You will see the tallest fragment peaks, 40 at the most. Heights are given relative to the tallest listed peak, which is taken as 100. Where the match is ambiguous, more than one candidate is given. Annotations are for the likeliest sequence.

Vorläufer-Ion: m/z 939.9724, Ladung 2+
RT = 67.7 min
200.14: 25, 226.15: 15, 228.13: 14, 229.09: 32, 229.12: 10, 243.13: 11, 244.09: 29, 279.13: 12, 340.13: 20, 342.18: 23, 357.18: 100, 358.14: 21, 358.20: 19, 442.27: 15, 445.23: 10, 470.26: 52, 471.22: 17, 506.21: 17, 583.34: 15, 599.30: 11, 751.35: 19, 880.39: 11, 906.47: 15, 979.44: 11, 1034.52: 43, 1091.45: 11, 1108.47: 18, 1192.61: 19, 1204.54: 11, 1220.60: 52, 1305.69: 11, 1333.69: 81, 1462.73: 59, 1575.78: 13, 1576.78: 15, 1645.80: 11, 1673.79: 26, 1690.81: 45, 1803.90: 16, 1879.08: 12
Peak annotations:
357.18 b3
1333.69 b11
1462.73 b12
1220.60 b10
470.26 b4
1690.81 b14
1034.52 b9
229.09 internal NN
244.09 internal DQ
1673.79 b14-NH3
200.14 internal NI-CO
342.18 internal NNI
358.14 internal ENN
340.13 internal ENN-H2O
1192.61 a10
471.22 internal LENN
1803.90 b15
1576.78 b13
906.47 b8
442.27 a4
583.34 b5
228.13 internal NI
1305.69 a11
243.13 internal IE
229.12 b2
Candidate sequences:
- IDQLIEGHQWLENNIG - very high
Formula: C83H127N23O27 | Precursor mass error: +1.6 ppm | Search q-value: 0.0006 | Residues whose order the peaks leave open: I1-D2, E6-H8

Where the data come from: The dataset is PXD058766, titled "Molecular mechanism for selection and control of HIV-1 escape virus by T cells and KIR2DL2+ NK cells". Species in the dataset: Homo sapiens and Human immunodeficiency virus 1. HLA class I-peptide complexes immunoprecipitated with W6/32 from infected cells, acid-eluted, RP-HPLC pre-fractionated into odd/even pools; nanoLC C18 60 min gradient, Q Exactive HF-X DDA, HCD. Sample details: strain: CD4.221-C*12:02; material: B lymphoblastoid cells; treatment: HIV-1 NL4-3 PolV472A infection; genotype: virus Pol V472A mutant; time: 3 days post infection; extract: HLA class I peptides (W6/32 immunoprecipitation); fraction: even fraction pool. Keep in mind that nobody digested this sample with a protease before measuring it.